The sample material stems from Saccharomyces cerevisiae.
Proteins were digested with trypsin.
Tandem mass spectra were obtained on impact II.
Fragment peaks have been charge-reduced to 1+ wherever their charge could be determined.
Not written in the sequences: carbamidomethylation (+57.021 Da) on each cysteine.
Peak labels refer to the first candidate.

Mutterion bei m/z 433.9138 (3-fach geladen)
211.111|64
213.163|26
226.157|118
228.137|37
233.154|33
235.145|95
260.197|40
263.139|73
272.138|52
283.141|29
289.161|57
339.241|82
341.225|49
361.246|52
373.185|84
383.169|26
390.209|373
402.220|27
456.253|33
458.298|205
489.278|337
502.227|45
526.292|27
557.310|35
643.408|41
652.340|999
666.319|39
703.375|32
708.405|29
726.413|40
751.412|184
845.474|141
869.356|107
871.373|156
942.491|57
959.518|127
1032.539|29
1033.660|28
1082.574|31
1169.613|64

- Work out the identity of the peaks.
  - y4, 458.298
- y8, 845.474
- y9, 959.518
- internal PKL, 339.241
- b2-NH3, 211.111
- y11-NH3, 1169.613
- y9-NH3, 942.491
- y3, 361.246
- b3, 341.225
- y6, 643.408
- b2, 228.137
- y2, 233.154

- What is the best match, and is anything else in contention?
  LNLNSDGKPKLT
Reliability: confident, 99%
Lower-ranked matches: none

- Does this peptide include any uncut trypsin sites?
  1 (after K10).